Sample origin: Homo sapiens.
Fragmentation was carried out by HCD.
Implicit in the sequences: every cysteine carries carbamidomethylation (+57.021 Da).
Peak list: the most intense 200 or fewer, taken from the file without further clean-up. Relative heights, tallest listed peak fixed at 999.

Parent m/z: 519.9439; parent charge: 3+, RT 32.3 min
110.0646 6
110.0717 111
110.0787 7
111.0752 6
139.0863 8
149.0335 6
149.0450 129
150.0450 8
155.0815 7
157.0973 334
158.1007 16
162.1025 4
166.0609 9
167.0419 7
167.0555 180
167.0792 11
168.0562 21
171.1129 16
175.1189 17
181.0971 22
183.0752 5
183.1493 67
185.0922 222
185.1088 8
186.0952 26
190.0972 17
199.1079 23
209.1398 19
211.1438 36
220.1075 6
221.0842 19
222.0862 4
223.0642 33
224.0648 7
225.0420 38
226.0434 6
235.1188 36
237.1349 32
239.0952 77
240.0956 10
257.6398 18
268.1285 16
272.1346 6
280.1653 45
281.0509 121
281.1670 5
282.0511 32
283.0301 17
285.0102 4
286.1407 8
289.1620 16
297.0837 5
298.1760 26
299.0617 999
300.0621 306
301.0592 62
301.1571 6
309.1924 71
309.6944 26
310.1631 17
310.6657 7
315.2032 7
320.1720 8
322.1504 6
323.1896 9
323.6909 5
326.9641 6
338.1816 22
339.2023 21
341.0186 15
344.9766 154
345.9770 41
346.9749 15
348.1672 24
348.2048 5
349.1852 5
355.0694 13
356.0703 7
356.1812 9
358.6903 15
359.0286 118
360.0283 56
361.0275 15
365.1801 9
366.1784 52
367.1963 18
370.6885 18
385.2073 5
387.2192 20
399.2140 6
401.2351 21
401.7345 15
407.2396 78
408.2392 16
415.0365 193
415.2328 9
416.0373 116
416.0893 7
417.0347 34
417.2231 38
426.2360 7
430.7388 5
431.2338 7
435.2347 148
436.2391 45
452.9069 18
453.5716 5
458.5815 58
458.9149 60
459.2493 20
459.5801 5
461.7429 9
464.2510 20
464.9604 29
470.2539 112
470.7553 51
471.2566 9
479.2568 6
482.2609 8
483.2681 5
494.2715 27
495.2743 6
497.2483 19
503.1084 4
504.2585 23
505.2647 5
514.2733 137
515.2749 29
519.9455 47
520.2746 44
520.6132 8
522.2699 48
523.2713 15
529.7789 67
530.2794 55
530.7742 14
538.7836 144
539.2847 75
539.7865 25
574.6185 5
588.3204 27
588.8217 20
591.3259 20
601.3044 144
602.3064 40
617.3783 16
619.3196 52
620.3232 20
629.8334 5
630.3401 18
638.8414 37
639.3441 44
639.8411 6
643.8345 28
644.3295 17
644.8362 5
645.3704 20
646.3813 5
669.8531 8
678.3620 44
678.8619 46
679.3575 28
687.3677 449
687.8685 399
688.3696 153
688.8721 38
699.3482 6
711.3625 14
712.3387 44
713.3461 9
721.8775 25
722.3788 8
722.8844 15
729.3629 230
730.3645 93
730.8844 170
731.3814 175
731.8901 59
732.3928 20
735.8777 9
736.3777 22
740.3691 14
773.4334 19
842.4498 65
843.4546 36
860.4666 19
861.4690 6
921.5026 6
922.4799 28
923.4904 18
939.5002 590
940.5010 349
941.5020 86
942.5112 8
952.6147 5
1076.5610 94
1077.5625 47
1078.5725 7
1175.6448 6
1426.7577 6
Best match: PSPTVHPIQSPQNR 0.99
PTMs: none | Theoretical neutral mass: 1556.8059 Da | Matched intensity: 61% | Cleavages seen: 13 of 13 | Residues the ladder does not order: none
Annotation: Imm-H (110.0717); Imm-H M+1 (111.0752); a2 (157.0973); a2 M+1 (158.1007); b2-H2O (167.0792); int PT-CO (171.1129); y1 (175.1189); int PT-H2O (181.0971); int PI-CO (183.1493); b2 (185.0922); b2 M+1 (186.0952); int PT (199.1079); int VH-CO (209.1398); int PI (211.1438); int HP (235.1188); int VH (237.1349); y4 2+ (257.6398); int SPT-H2O (268.1285); y2-NH3 (272.1346); int PTV-H2O (280.1653); int PTV-H2O M+1 (281.1670); int SPT (286.1407); y2 (289.1620); int PTV (298.1760); y5 2+ (301.1571); b6 2+ (310.1631); b6 2+ M+1 (310.6657); int TVH-H2O (320.1720); int TVH (338.1816); int PIQ (339.2023); int HPI (348.2048); y6-H2O 2+ (356.1812); b7 2+ (358.6903); int SPTV (385.2073); b8 2+ (415.2328); y3 (417.2231); int PIQS (426.2360); int PTVH (435.2347); int PTVH M+1 (436.2391); y12 3+ (458.5815); y12 3+ M+1 (458.9149); y12 3+ M+2 (459.2493); y12 3+ M+3 (459.5801); y8-NH3 2+ (461.7429); b5-H2O (464.2510); y8 2+ (470.2539); y8 2+ M+1 (470.7553); y8 2+ M+2 (471.2566); b9 2+ (479.2568); b5 (482.2609); b5 M+1 (483.2681); y4-NH3 (497.2483); y4 (514.2733); y4 M+1 (515.2749); parent 3+ (519.9455); y9-H2O 2+ (529.7789); y9-H2O 2+ M+1 (530.2794); y9 2+ (538.7836); y9 2+ M+1 (539.2847); y9 2+ M+2 (539.7865); y10 2+ (588.3204); y10 2+ M+1 (588.8217); a6 (591.3259); y5 (601.3044); y5 M+1 (602.3064); b6 (619.3196); b6 M+1 (620.3232); y11-H2O 2+ (629.8334); y11 2+ (638.8414); y11 2+ M+1 (639.3441); y11 2+ M+2 (639.8411); int PTVHPI (645.3704); y12-H2O 2+ (678.3620); y12-H2O 2+ M+1 (678.8619); y12-H2O 2+ M+2 (679.3575); y12 2+ (687.3677); y12 2+ M+1 (687.8685); y12 2+ M+2 (688.3696); y12 2+ M+3 (688.8721); y6-NH3 (712.3387); y6-NH3 M+1 (713.3461); y13-H2O 2+ (721.8775); y13-H2O 2+ M+1 (722.3788); y6 (729.3629); y6 M+1 (730.3645); y13 2+ (730.8844); y13 2+ M+1 (731.3814); y7 (842.4498); y7 M+1 (843.4546); y8-NH3 (922.4799); y8-NH3 M+1 (923.4904); y8 (939.5002); y8 M+1 (940.5010); y8 M+2 (941.5020); y8 M+3 (942.5112); y9 (1076.5610); y9 M+1 (1077.5625); y9 M+2 (1078.5725)